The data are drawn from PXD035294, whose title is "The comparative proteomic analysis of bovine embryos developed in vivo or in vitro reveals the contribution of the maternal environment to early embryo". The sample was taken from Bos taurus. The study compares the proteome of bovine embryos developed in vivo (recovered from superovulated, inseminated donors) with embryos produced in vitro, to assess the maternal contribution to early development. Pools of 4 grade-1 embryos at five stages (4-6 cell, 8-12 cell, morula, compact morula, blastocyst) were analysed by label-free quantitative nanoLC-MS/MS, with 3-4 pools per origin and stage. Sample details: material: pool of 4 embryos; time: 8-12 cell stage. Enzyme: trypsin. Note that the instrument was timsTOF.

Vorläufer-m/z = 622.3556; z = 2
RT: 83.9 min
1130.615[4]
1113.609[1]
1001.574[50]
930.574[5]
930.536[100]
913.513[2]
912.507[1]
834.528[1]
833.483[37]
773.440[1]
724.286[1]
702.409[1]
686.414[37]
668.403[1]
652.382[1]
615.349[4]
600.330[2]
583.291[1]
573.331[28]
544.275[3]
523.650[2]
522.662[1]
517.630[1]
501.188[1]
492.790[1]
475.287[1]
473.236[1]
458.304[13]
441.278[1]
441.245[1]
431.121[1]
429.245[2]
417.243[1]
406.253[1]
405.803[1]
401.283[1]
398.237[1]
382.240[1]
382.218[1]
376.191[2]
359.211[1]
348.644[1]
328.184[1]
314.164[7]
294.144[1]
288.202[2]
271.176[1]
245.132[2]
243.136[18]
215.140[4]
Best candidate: LEAPFIDGLLR [99%]
Molecular formula: C58H94N14O16
Mass error: -0.5 ppm
Backbone bonds with an ion: 9 of 10
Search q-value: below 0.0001
Protein match: NLR family pyrin domain containing 13 (NLRP13, G3MYV6)
Precursor neutral mass: 1242.697 Da
Stretches of unproven order: L10-R11
Fragment annotation: 215.140 a2; 243.136 b2; 271.176 y2-NH3; 288.202 y2; 314.164 b3; 401.283 y3; 417.243 y7^2; 429.245 int APFI; 441.278 y4-NH3; 458.304 y4; 473.236 int PFID; 573.331 y5; 668.403 y6-H2O; 686.414 y6; 833.483 y7; 913.513 y8-NH3; 930.536 y8; 1001.574 y9; 1130.615 y10